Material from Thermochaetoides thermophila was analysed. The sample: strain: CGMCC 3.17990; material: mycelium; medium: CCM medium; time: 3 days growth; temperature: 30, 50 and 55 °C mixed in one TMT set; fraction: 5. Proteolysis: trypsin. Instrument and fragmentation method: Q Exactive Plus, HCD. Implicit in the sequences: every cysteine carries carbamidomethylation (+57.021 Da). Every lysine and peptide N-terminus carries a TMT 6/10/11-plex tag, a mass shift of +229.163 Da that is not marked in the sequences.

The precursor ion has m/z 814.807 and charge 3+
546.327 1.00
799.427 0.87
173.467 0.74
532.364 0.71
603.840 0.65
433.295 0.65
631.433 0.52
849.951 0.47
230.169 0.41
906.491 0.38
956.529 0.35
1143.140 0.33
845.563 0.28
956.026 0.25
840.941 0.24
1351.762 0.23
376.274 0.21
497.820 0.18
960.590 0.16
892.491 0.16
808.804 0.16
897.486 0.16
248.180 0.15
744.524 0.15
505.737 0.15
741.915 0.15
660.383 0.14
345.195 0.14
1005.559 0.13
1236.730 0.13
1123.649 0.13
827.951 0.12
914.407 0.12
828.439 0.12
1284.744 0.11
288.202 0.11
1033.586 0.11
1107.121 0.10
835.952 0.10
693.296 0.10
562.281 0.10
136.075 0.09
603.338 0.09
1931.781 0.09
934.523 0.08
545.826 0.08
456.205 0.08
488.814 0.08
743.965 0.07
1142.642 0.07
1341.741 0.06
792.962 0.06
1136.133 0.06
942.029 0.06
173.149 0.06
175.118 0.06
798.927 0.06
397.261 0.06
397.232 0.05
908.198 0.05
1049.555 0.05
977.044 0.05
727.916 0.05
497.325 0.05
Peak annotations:
b5(2+)	546.327
b9(2+)	799.427
y3	532.364
b6(2+)	603.840
y2	433.295
y4	631.433
b10(2+)	849.951
tag ion	230.169
b11(2+)	906.491
b12(2+) 13C	956.529
y6	845.563
b12(2+)	956.026
b10-18(2+)	840.941
y10	1351.762
y1	376.274
y7	960.590
precursor-18(3+)	808.804
b11-18(2+)	897.486
b8(2+)	741.915
b7(2+)	660.383
b13(2+)	1005.559
y9	1236.730
y8	1123.649
y14(2+)	1033.586
immonium Y	136.075
b4(2+)	488.814
y13(2+)	977.044
Assignment: FLKEN(deam)DLYDTLVVGK
Conf.: 99%
Alternatives: none found
Modified residues: deamidation on N5; Theoretical neutral mass: 2441.4026 Da; Backbone bonds with an ion: 13 of 14; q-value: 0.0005; Protein's organism: Chaetomium thermophilum; Observed mass: 2441.399 Da; Order taken from the database: K3-E4